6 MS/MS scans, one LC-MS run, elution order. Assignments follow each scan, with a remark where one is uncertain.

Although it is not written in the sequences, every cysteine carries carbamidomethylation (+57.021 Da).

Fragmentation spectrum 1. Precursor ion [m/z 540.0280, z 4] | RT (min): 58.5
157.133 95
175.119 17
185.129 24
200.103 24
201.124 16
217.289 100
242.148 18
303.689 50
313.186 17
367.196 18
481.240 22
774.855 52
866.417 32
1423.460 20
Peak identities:
367.196	y3 +GYK
481.240	y4 +N
866.417	y15 2+
185.129	b2 +LA
313.186	b3 +Q
157.133	a2
200.103	internal-AQ
242.148	internal-QL
Best candidate: LAQLAIEELRHETGDNGYK
P(correct): 0.90
Not ruled out: none found
Mass error: -1.5 ppm
Species: Streptococcus mutans

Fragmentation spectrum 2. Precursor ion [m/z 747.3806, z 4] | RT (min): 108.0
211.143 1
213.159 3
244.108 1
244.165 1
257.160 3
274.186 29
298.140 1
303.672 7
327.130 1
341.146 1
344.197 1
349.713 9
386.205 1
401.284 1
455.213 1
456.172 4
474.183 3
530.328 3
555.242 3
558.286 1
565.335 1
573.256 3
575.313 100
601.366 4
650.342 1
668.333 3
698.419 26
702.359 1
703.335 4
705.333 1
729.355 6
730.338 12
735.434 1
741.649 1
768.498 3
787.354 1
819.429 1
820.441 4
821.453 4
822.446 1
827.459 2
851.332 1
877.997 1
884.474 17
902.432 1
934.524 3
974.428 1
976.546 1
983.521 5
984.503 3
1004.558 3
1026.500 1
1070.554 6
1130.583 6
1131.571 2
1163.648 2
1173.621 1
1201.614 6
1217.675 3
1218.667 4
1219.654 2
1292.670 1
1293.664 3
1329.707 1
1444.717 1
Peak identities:
401.284	y3 +ILR
530.328	y4 +E
601.366	y5 +A
698.419	y6 +P
349.713	y6 2+
827.459	y7 +E
884.474	y8 +G
1070.554	y9 +W
213.159	b2 +LV
983.521	b9
1130.583	b10 +F
1201.614	b11 +A
1329.707	b12 +K
1444.717	b13 +D
902.432	b16 2+ +EET
1173.621	a11
298.140	internal-EPA
Best candidate: LVADDRVDVFAKDEETLWGEPAEILR
P(correct): 0.90
Not ruled out: none found
Mass error: -5.0 ppm
Species: Streptococcus mutans

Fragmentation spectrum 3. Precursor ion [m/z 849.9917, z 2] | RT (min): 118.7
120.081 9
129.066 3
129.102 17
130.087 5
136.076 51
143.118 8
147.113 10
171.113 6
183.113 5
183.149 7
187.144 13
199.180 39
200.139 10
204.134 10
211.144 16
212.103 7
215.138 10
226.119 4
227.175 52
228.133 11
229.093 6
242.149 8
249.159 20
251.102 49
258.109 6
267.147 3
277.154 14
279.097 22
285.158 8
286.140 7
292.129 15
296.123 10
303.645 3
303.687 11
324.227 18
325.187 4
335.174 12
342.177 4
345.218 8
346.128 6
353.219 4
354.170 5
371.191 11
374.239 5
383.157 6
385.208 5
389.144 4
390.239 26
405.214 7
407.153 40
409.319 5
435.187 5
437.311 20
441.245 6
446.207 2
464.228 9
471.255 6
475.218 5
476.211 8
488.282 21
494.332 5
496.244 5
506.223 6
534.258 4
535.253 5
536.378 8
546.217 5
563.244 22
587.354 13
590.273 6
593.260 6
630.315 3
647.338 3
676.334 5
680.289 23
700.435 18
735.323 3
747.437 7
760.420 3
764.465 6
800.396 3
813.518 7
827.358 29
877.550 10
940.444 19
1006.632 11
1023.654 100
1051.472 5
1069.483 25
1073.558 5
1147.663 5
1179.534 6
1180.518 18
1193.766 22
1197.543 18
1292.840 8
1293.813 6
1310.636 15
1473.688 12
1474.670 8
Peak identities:
147.113	y1 +K
374.239	y3 +NI
488.282	y4 +N
587.354	y5 +V
700.435	y6 +L
813.518	y7 +I
1023.654	y9 +PL
1193.766	y11 +GI
1292.840	y12 +V
279.097	b2 +DY
407.153	b3 +Q
506.223	b4 +V
563.244	b5 +G
676.334	b6 +I
129.102	y1-H2O
130.087	y1-NH3
471.255	y4-NH3
1006.632	y9-NH3
389.144	b3-H2O
546.217	b5-NH3
251.102	a2
535.253	a5
285.158	internal-QVG
324.227	internal-IPL
342.177	internal-NNI
437.311	internal-IPLI
441.245	internal-LVNN
536.378	internal-PLILV
136.076	Y immonium
Best candidate: DYQVGIPLILVNNIK
P(correct): 0.99
Not ruled out: none found
Mass error: -1.6 ppm
Species: Streptococcus mutans

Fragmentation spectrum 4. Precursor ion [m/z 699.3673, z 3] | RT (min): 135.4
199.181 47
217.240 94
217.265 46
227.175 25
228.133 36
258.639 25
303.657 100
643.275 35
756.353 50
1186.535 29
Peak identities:
643.275	y5
756.353	y6 +I
227.175	b2 +LI
199.181	a2
Best candidate: LIGVDEGLISETLIDMYSK
P(correct): 0.60
Not ruled out: none found

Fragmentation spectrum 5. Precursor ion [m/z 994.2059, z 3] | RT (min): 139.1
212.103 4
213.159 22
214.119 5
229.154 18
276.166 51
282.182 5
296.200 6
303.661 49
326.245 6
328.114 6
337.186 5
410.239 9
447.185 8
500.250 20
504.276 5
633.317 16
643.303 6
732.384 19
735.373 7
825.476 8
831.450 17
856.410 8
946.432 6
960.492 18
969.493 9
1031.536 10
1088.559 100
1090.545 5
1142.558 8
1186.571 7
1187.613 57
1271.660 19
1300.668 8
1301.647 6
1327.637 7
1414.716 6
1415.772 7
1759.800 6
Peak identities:
276.166	y2 +TR
504.276	y4 +ID
633.317	y5 +E
732.384	y6 +V
831.450	y7 +V
960.492	y8 +E
1031.536	y9 +A
1088.559	y10 +G
1187.613	y11 +V
213.159	b2 +VL
326.245	b3 +L
825.476	b8
1271.660	b12
214.119	internal-VN
282.182	internal-LPA
337.186	internal-PAPA
410.239	internal-PVVN
447.185	internal-PGYE
500.250	internal-PAPAY
643.303	internal-PGYEPV
Best candidate: VLLPAPAYPGYEPVVNLVGAEVVEIDTR
P(correct): 0.90
Not ruled out: none found
Mass error: +0.0 ppm
Species: Streptococcus mutans

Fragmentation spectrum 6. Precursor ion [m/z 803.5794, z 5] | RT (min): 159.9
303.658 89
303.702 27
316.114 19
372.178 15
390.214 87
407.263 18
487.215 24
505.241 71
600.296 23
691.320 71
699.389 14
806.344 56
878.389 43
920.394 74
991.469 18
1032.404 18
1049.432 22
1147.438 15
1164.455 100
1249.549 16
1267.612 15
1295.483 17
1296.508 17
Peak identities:
390.214	y3 +GWK
505.241	y4 +D
691.320	y5 +W
806.344	y6 +D
920.394	y7 +N
1049.432	y8 +E
1164.455	y9 +D
1295.483	y10 +M
487.215	b5
600.296	b6 +I
878.389	b8 +DY
991.469	b9 +I
1249.549	b11 +EE
1032.404	y8-NH3
1147.438	y9-NH3
316.114	internal-EDA
372.178	internal-IEE
Best candidate: SAAEQIDYIEELVNKYPIITIEDAMDENDWDGWK
P(correct): 0.90
Not ruled out: none found
Mass error: +1.0 ppm
Species: Streptococcus mutans

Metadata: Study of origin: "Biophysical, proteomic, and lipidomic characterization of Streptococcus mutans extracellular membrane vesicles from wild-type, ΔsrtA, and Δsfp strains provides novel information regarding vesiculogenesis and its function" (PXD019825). In terms of species, the sample is from Streptococcus mutans serotype C. Conditions of this sample: material: cytoplasmic membrane; medium: Terleckyj defined medium; genotype: wild type. Digestion was done with trypsin. Spectrometer: Q Exactive HF.